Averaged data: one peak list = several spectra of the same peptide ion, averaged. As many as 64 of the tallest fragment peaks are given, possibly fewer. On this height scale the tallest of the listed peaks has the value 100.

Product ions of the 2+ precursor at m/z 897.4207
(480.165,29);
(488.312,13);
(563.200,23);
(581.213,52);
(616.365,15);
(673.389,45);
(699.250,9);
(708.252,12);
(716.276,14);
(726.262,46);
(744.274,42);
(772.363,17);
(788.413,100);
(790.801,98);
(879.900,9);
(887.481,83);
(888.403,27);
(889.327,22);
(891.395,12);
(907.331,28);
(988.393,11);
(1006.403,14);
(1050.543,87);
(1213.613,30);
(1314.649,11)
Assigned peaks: y(4) 488.31 | y(5) 616.37 | y(6) 673.39 | y(7) 788.41 | y(8) 887.48 | y(9) 1050.54 | y(10) 1213.61 | y(11) 1314.65 | y(13)^2 772.36 | b(4) 480.17 | b(5) 581.21 | b(6) 744.27 | b(7) 907.33 | b(8) 1006.40 | b(5)-H2O 563.20 | b(6)-H2O 726.26 | b(7)-H2O 889.33 | b(8)-H2O 988.39 | a(6) 716.28 | prec-H2O^2 888.40
Best hit: SYNDTYYVDGQTVLR [near certain, 99%]
Matched intensity: 84%
Backbone bonds with an ion: 9 of 14
Order not fixed by the main ion series: S1-Y2, N3-D4, T12-R15

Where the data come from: The sample was obtained from Zea mays. Peptides were fragmented with CID.